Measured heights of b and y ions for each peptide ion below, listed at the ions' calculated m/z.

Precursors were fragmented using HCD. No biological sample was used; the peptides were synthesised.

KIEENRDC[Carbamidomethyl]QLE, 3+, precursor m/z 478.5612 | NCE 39
148.060; 1.00 (y1)
242.186; 0.11 (b2)
261.145; 0.14 (y2)
371.229; 0.05 (b3)
385.711; 0.05 (b6++)
443.225; 0.20 (b7++)
523.240; 0.28 (b8++)
587.269; 0.11 (b9++)
885.442; 0.03 (b7)
934.405; 0.13 (y7)
1173.532; 0.01 (b9)

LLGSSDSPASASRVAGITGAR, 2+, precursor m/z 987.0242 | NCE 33
175.119; 0.13 (y1)
227.175; 0.03 (b2)
303.178; 0.03 (y3)
404.225; 0.02 (y4)
573.323; 0.03 (y12++)
574.331; 0.04 (y6)
645.368; 0.05 (y7)
657.368; 0.11 (y14++)
700.884; 1.00 (y15++)
744.436; 0.03 (y8)
758.397; 0.04 (y16++)
873.940; 0.02 (y19++)
1229.612; 0.03 (b13)

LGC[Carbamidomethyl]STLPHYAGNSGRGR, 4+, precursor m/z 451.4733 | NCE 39
130.085; 0.16 (y3+++)
171.113; 0.10 (b2)
175.119; 0.29 (y1)
232.140; 0.05 (y2)
331.143; 0.03 (b3)
352.183; 0.04 (y7++)
358.844; 0.21 (y10+++)
387.702; 0.17 (y8++)
391.195; 0.15 (y11+++)
445.263; 0.02 (y4)
469.234; 0.53 (y9++)
537.763; 0.35 (y10++)
586.289; 1.00 (y11++)
642.831; 0.07 (y12++)
693.355; 0.08 (y13++)
703.359; 0.04 (y7)
736.871; 0.15 (y14++)
774.397; 0.13 (y8)
786.373; 0.02 (b15++)
937.460; 0.12 (y9)
1074.519; 0.02 (y10)
1171.572; 0.02 (y11)

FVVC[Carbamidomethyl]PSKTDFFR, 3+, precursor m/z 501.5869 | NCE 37
175.119; 0.18 (y1)
247.144; 0.30 (b2)
322.187; 0.06 (y2)
346.213; 0.02 (b3)
407.216; 0.07 (y6++)
450.732; 0.11 (y7++)
469.256; 0.49 (y3)
499.259; 0.47 (y8++)
579.274; 0.28 (y9++)
584.283; 0.19 (y4)
628.808; 0.02 (y10++)
678.342; 0.01 (y11++)
685.330; 0.52 (y5)
813.425; 0.22 (y6)
900.457; 0.38 (y7)
997.510; 1.00 (y8)
1157.541; 0.06 (y9)

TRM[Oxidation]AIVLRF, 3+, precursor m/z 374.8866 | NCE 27
166.086; 0.15 (y1)
203.099; 0.15 (b3++)
238.618; 0.08 (b4++)
258.156; 0.05 (b2)
267.674; 0.02 (y4++)
322.187; 0.05 (y2)
405.191; 0.17 (b3)
435.271; 0.42 (y3)
476.229; 0.64 (b4)
534.340; 1.00 (y4)
589.313; 0.19 (b5)
647.424; 0.05 (y5)
688.381; 0.01 (b6)

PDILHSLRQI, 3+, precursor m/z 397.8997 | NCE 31
132.102; 0.02 (y1)
213.087; 0.39 (b2)
260.160; 0.03 (y2)
288.661; 0.10 (b5++)
326.171; 0.34 (b3)
332.177; 0.02 (b6++)
377.222; 0.41 (y6++)
416.262; 0.15 (y3)
433.764; 0.10 (y7++)
439.255; 0.06 (b4)
466.769; 0.01 (b8++)
490.306; 0.01 (y8++)
529.346; 0.22 (y4)
547.819; 0.10 (y9++)
616.378; 1.00 (y5)
753.437; 0.52 (y6)
866.521; 0.18 (y7)

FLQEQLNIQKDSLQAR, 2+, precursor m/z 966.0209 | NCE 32
175.119; 0.15 (y1)
246.156; 0.15 (y2)
261.160; 0.25 (b2)
374.215; 0.16 (y3)
389.218; 0.43 (b3)
473.259; 0.03 (y8++)
487.299; 0.10 (y4)
518.261; 0.22 (b4)
529.801; 0.03 (y9++)
574.331; 0.72 (y5)
586.823; 0.04 (y10++)
643.365; 0.08 (y11++)
646.320; 0.18 (b5)
689.358; 0.47 (y6)
707.394; 0.18 (y12++)
759.404; 0.13 (b6)
771.915; 0.27 (y13++)
817.453; 0.45 (y7)
835.945; 0.36 (y14++)
873.446; 0.07 (b7)
892.487; 0.19 (y15++)
945.511; 0.89 (y8)
986.531; 0.11 (b8)
1058.595; 0.46 (y9)
1172.638; 1.00 (y10)
1285.722; 0.68 (y11)
1357.711; 0.08 (b11)
1413.781; 0.32 (y12)
1444.743; 0.03 (b12)
1542.823; 0.30 (y13)
1557.827; 0.02 (b13)
1670.882; 0.09 (y14)

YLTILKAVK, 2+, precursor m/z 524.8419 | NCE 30
147.113; 0.11 (y1)
246.181; 0.03 (y2)
277.155; 0.34 (b2)
317.218; 0.07 (y3)
336.244; 0.01 (y6++)
378.202; 0.10 (b3)
386.768; 0.18 (y7++)
443.310; 0.12 (y8++)
445.313; 0.08 (y4)
491.286; 0.02 (b4)
558.397; 0.22 (y5)
671.481; 0.19 (y6)
772.529; 1.00 (y7)
803.503; 0.03 (b7)
885.613; 0.11 (y8)
902.571; 0.03 (b8)

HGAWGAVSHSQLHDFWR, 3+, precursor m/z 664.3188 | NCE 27
195.088; 0.43 (b2)
266.125; 0.29 (b3)
452.204; 0.14 (b4)
495.731; 0.14 (b10++)
508.267; 0.29 (y3)
544.767; 0.14 (y8++)
559.760; 0.29 (b11++)
616.302; 0.14 (b12++)
656.813; 0.29 (y10++)
742.345; 0.29 (b14++)
760.353; 0.29 (y5)
770.376; 0.43 (y13++)
863.416; 0.43 (y14++)
873.437; 0.14 (y6)
898.934; 0.57 (y15++)
927.445; 1.00 (y16++)
1088.527; 0.29 (y8)

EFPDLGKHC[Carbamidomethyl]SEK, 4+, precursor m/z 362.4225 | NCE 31
147.113; 0.70 (y1)
262.113; 0.03 (y4++)
276.155; 0.09 (y2)
277.118; 0.04 (b2)
282.469; 0.03 (y7+++)
330.642; 0.36 (y5++)
358.506; 0.02 (y9+++)
363.187; 0.49 (y3)
390.857; 0.90 (y10+++)
394.690; 0.10 (y6++)
423.200; 0.86 (y7++)
479.742; 0.73 (y8++)
523.218; 0.52 (y4)
537.256; 1.00 (y9++)
585.782; 0.05 (y10++)
660.277; 0.66 (y5)
788.372; 0.05 (y6)
845.393; 0.30 (y7)

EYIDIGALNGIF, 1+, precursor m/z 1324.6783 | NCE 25
293.113; 0.05 (b2)
336.192; 0.01 (y3)
406.197; 0.06 (b3)
450.235; 0.04 (y4)
521.224; 0.33 (b4)
563.319; 0.10 (y5)
634.308; 0.24 (b5)
691.377; 0.27 (y7)
762.367; 1.00 (b7)
804.461; 0.14 (y8)
875.451; 0.58 (b8)
919.488; 0.06 (y9)
989.494; 0.22 (b9)
1032.572; 0.03 (y10)
1046.515; 0.74 (b10)
1159.599; 0.33 (b11)

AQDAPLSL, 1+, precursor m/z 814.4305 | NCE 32
200.103; 0.19 (b2)
219.134; 0.14 (y2)
315.130; 0.59 (b3)
332.218; 0.05 (y3)
386.167; 0.17 (b4)
429.271; 1.00 (y4)
483.220; 0.08 (b5)
500.308; 0.07 (y5)
596.304; 0.06 (b6)
683.336; 0.04 (b7)

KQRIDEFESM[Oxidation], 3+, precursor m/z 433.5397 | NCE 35
166.053; 1.00 (y1)
253.085; 0.32 (y2)
257.161; 0.02 (b2)
321.190; 0.18 (b5++)
385.711; 0.26 (b6++)
413.262; 0.05 (b3)
459.246; 0.36 (b7++)
523.767; 0.20 (b8++)
526.346; 0.02 (b4)
567.283; 0.09 (b9++)
641.373; 0.09 (b5)
770.416; 0.14 (b6)
917.484; 0.08 (b7)
1046.526; 0.02 (b8)